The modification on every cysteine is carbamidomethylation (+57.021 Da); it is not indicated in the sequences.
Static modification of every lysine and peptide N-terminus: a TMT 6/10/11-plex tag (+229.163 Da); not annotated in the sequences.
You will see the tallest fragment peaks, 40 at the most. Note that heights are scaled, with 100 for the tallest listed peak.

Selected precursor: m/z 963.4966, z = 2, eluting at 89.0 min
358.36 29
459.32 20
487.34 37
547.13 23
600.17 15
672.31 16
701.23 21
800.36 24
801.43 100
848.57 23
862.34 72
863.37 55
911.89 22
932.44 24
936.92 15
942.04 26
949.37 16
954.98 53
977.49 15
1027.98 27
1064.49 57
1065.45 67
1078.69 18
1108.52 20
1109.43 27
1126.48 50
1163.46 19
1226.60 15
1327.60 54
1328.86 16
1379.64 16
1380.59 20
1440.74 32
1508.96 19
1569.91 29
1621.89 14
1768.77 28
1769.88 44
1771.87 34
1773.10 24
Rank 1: QEITFTDVSEQLMR - high, 99%
Mods: only the fixed ones; Chemical formula: C80[13C]4H137N20[15N]O28S; Monoisotopic mass: 1924.9767 Da; Mass error: +1.0 ppm; Matched intensity: 33%; Bonds covered: 9 of 13; Precursor neutral mass: 1924.979 Da
Identified fragments: 547.13 y4 | 862.34 y7 | 977.49 y8 | 1078.69 y9 | 358.36 b1 | 487.34 b2 | 600.17 b3 | 701.23 b4 | 848.57 b5 | 949.37 b6 | 1064.49 b7 | 1163.46 b8 | 1379.64 b10 | 932.44 b6-NH3 | 459.32 a2

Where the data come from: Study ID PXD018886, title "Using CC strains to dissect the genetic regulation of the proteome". Origin (species): Mus musculus. Digestion enzyme: trypsin. Precursors were fragmented using CID; instrument: Orbitrap Fusion Lumos. MS2 resolution: low (0.5 m/z tolerance).